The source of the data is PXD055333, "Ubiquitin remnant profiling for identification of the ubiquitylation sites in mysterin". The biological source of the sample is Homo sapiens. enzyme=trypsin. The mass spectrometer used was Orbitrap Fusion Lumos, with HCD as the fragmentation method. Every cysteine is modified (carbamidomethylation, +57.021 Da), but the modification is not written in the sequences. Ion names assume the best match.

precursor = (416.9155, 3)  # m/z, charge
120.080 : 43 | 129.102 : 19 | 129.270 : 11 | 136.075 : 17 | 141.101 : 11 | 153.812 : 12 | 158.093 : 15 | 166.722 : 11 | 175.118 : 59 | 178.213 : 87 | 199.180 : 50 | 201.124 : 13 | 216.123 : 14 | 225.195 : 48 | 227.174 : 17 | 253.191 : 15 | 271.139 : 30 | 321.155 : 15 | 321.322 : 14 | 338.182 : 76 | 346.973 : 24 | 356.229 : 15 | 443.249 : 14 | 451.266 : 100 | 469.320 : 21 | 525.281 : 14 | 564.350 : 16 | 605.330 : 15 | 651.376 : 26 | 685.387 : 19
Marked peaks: 175.118 [y1 +R], 338.182 [y2 +Y], 451.266 [y3 +L], 564.350 [y4 +L], 651.376 [y5 +S], 356.229 [b2 +IK(gg)], 685.387 [b5 +IES], 158.093 [y1-NH3], 321.155 [y2-NH3], 199.180 [int. LL-CO], 201.124 [int. SL], 227.174 [int. LL], 443.249 [int. IESL], 136.075 [immonium Y]
Assignment: IK(gg)IESLLYR [very high, 99%]
Mods: a diglycine remnant of ubiquitin on K2; Elemental formula: C57H97N15O16; Error: +0.7 ppm; Backbone bonds with an ion: 6 of 8; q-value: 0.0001; Protein's organism: Homo sapiens; Measured neutral mass: 1247.725 Da; Order not fixed by the main ion series: I1-K2, I3-E4